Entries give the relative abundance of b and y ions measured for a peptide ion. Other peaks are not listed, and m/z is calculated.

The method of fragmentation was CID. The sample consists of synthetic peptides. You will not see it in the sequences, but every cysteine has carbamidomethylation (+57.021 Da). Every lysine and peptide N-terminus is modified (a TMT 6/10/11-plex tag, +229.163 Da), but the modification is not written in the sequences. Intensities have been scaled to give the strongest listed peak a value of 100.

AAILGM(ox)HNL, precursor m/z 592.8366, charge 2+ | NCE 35
[
246.145=4 (y2)
301.207=3 (b1)
372.244=5 (b2)
383.204=15 (y3)
470.268=27 (b7^2+)
485.328=18 (b3)
527.289=100 (b8^2+)
530.239=4 (y4)
598.413=12 (b4)
655.434=14 (b5)
700.345=7 (y6)
802.469=38 (b6)
813.429=1 (y7)
884.466=1 (y8)
939.528=8 (b7)
]

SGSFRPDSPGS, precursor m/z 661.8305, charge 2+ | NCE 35
[
260.124=4 (y3)
317.202=2 (b1)
347.156=3 (y4)
382.716=7 (b5^2+)
431.243=1 (b6^2+)
461.256=3 (b3)
462.183=1 (y5)
488.756=100 (b7^2+)
503.733=1 (y10^2+)
532.272=17 (b8^2+)
559.236=5 (y6)
580.799=3 (b9^2+)
608.324=5 (b4)
609.309=12 (b10^2+)
764.425=5 (b5)
862.405=1 (y8)
976.505=4 (b7)
1006.459=3 (y10)
1063.537=1 (b8)
]

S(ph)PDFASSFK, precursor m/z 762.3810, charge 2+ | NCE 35
[
376.276=11 (y1)
397.169=41 (b1)
523.344=8 (y2)
609.248=52 (b3)
610.376=20 (y3)
697.408=20 (y4)
768.445=11 (y5)
827.354=11 (b5)
914.386=3 (b6)
915.514=73 (y6)
1030.541=2 (y7)
1127.593=100 (y8)
1148.486=2 (b8)
]

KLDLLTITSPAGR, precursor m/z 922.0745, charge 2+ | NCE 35
[
400.230=6 (y4)
487.262=6 (y5)
571.881=6 (b6^2+)
572.322=3 (y11^2+)
587.428=26 (b1)
588.310=11 (y6)
628.864=6 (y12^2+)
678.947=5 (b8^2+)
700.512=14 (b2)
701.394=8 (y7)
722.463=3 (b9^2+)
802.442=14 (y8)
806.508=2 (b11^2+)
815.539=100 (b3)
835.019=10 (b12^2+)
915.526=4 (y9)
928.623=6 (b4)
1028.610=89 (y10)
1041.707=14 (b5)
1142.755=7 (b6)
1143.637=20 (y11)
1255.839=9 (b7)
1256.721=33 (y12)
1356.887=7 (b8)
1443.919=8 (b9)
1612.009=2 (b11)
1669.030=8 (b12)
]

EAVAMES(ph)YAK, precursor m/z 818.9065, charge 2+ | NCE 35
[
359.213=100 (b1)
376.276=87 (y1)
430.250=57 (b2)
447.313=27 (y2)
453.712=2 (y5^2+)
519.232=3 (y6^2+)
529.318=96 (b3)
600.355=65 (b4)
604.285=11 (y8^2+)
610.376=89 (y3)
639.804=5 (y9^2+)
731.396=83 (b5)
777.375=65 (y4)
860.439=40 (b6)
906.417=19 (y5)
1027.437=2 (b7)
1037.458=13 (y6)
1108.495=42 (y7)
1190.500=3 (b8)
1207.563=18 (y8)
1261.537=29 (b9)
1278.600=24 (y9)
]

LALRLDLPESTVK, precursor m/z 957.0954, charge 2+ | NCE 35
[
376.276=21 (y1)
475.344=7 (y2)
663.424=21 (y4)
683.477=7 (b4)
769.461=7 (b12^2+)
796.561=3 (b5)
889.519=24 (y6)
911.588=100 (b6)
1002.603=72 (y7)
1024.672=21 (b7)
1117.630=7 (y8)
1230.714=7 (y9)
1250.767=17 (b9)
1537.915=21 (b12)
]

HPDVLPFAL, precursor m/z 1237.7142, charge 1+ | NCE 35
[
367.229=11 (b1)
447.260=11 (y4)
560.344=2 (y5)
579.309=47 (b3)
678.377=39 (b4)
791.461=100 (b5)
871.492=29 (y8)
888.514=3 (b6)
1035.583=16 (b7)
1106.620=40 (b8)
]

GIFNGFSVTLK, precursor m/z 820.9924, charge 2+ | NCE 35
[
287.192=4 (b1)
376.276=11 (y1)
400.276=8 (b2)
489.360=7 (y2)
490.803=1 (y7^2+)
547.344=13 (b3)
590.407=13 (y3)
661.387=6 (b4)
689.476=4 (y4)
776.508=5 (y5)
923.576=2 (y6)
980.598=100 (y7)
1051.577=1 (b8)
1265.709=1 (b10)
]

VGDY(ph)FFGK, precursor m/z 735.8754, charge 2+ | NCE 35
[
329.239=26 (b1)
376.276=11 (y1)
386.260=8 (b2)
433.297=22 (y2)
501.287=100 (b3)
571.760=2 (y7^2+)
580.366=15 (y3)
727.434=23 (y4)
744.317=3 (b4)
891.385=16 (b5)
970.464=81 (y5)
1038.453=13 (b6)
1085.491=10 (y6)
1095.475=11 (b7)
1142.512=57 (y7)
]

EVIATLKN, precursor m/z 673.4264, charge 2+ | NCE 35
[
359.213=48 (b1)
458.281=43 (b2)
490.319=14 (y2)
571.365=38 (b3)
603.403=10 (y3)
607.400=100 (b7^2+)
642.402=62 (b4)
704.450=19 (y4)
743.450=19 (b5)
775.488=38 (y5)
856.534=10 (b6)
888.572=33 (y6)
987.640=33 (y7)
]